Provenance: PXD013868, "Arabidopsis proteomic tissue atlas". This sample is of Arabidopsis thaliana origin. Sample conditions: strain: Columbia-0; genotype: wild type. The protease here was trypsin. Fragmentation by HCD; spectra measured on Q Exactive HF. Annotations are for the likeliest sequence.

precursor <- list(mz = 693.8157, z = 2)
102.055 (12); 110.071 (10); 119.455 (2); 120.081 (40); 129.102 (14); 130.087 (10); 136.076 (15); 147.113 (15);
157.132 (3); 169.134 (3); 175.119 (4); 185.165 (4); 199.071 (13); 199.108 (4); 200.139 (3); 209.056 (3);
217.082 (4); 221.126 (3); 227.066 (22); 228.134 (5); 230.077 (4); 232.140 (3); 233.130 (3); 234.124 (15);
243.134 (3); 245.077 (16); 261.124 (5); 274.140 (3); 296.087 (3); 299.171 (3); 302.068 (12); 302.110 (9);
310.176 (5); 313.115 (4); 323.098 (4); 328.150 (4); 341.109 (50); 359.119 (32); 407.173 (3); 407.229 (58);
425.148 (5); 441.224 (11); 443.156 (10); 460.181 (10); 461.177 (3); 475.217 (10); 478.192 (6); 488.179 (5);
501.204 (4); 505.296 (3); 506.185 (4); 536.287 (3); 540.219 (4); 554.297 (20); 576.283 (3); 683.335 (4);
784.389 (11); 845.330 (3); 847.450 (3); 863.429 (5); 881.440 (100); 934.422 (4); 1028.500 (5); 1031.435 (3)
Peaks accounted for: 147.113 y1, 310.176 y2, 407.229 y3, 554.297 y4, 683.335 y5, 784.389 y6, 881.440 y7, 441.224 y7++, 1028.500 y8, 245.077 b2, 359.119 b3, 506.185 b4, 129.102 y1-H2O, 130.087 y1-NH3, 536.287 y4-H2O, 863.429 y7-H2O, 227.066 b2-H2O, 341.109 b3-H2O, 488.179 b4-H2O, 102.055 a1, 217.082 a2, 478.192 a4, 199.108 int(PT), 230.077 int(DN), 233.130 int(PY-CO), 261.124 int(PY), 328.150 int(PTE), 475.217 int(FPTE), 120.081 F immonium, 136.076 Y immonium
Proposed sequence: EDNFPTEFPYK [0.99]
Molecular formula: C65H87N13O21 | Monoisotopic mass: 1385.6139 Da | Error: +2.1 ppm | Matched intensity: 74% | Backbone bonds with an ion: 9 of 10 | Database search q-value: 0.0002 | Neutral mass: 1385.617 Da | Order not fixed by the main ion series: E1-D2